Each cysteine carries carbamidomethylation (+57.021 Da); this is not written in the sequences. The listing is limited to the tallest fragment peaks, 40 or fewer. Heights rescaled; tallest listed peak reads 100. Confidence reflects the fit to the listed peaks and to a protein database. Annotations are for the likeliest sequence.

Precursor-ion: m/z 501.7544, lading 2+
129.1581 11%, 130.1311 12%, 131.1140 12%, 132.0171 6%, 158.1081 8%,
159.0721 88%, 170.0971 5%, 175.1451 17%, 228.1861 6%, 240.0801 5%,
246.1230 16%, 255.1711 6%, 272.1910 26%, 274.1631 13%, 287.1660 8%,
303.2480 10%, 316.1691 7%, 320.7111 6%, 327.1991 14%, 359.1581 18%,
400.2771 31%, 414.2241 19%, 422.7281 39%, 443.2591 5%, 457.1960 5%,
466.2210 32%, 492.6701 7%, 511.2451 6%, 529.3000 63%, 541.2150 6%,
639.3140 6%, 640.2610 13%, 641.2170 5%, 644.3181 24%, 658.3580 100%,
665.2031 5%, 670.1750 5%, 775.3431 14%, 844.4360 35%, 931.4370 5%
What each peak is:
159.07 b2
400.28 y3
422.73 y6(2+)
466.22 y7(2+)
529.30 y4
658.36 y5
844.44 y6
931.44 y7
Peptide call: ASWEEKPR [98%]
Elemental formula: C44H67N13O14
Calculated monoisotopic mass: 1001.4930 Da
Precursor mass error: +1.2 ppm
Matched intensity: 55%
Bond coverage: 5 of 7
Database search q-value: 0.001
Observed mass: 1001.494 Da

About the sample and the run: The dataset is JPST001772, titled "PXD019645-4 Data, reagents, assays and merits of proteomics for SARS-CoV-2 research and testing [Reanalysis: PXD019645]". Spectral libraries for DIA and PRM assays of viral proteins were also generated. Enzyme: trypsin. Acquisition instrument: Orbitrap Fusion Lumos.